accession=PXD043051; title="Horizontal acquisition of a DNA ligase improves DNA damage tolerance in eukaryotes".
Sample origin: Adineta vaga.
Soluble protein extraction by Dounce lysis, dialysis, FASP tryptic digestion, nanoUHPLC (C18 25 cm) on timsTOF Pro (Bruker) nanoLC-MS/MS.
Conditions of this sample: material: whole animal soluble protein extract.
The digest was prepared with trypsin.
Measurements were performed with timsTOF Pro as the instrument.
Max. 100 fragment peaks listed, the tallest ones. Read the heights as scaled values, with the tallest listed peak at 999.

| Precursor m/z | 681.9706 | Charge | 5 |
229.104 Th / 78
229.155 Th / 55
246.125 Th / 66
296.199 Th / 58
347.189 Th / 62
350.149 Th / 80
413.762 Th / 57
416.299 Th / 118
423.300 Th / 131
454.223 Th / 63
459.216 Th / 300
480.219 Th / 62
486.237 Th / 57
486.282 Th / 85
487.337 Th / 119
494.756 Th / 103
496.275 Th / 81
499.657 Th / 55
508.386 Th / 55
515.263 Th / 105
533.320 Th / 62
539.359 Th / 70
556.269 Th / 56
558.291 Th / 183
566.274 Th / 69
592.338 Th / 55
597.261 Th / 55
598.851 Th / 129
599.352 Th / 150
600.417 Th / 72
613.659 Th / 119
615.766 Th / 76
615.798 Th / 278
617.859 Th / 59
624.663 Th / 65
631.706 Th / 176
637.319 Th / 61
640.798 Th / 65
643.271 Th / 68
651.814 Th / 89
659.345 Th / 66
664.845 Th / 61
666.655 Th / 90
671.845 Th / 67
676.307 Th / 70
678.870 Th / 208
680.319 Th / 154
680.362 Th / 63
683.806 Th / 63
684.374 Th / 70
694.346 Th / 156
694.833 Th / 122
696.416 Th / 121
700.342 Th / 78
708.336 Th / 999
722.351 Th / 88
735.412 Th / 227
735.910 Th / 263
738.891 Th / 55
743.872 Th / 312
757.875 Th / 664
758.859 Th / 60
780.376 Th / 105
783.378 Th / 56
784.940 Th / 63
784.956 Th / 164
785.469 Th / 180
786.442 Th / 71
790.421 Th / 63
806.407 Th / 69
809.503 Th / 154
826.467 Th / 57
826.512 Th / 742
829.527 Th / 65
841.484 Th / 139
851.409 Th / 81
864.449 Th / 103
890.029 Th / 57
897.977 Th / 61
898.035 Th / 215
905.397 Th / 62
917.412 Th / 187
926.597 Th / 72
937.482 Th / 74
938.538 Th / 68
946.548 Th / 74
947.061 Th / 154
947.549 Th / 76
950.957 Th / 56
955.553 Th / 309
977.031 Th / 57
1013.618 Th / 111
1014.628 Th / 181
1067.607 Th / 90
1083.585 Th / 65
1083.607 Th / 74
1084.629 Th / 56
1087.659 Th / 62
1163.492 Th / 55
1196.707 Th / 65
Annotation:
y7 2+	413.762
y3	416.299
internal-VPLL	423.300
b8 2+	459.216
y4	487.337
internal-LC[Carbamidomethyl]LQ	515.263
b10 2+	558.291
y10 2+	598.851
y10 2+ isotope	599.352
y5	600.417
b11 2+	615.798
y11 2+	678.870
internal-PLLVLC[Carbamidomethyl]	696.416
b14 2+	708.336
y12 2+	735.412
y12 2+ isotope	735.910
b15 2+	757.875
b7	780.376
y13 2+	784.940
b16 2+	806.407
y7-NH3	809.503
y7	826.512
y14 2+	841.484
y15 2+	898.035
b8	917.412
y8-NH3	938.538
y16 2+	946.548
y8	955.553
y9	1083.607
y10	1196.707
ID: HNAELSQHVVDAGGVPLLVLC[Carbamidomethyl]LQEPEIALKR [99%]
PTMs: carbamidomethylation on C21
Formula: C150H249N43O45S
Precursor error: -2.1 ppm
Precursor neutral mass: 3404.817 Da
Stretches of unproven order: H1-Q7, A12-G14, P25-E26, L29-R31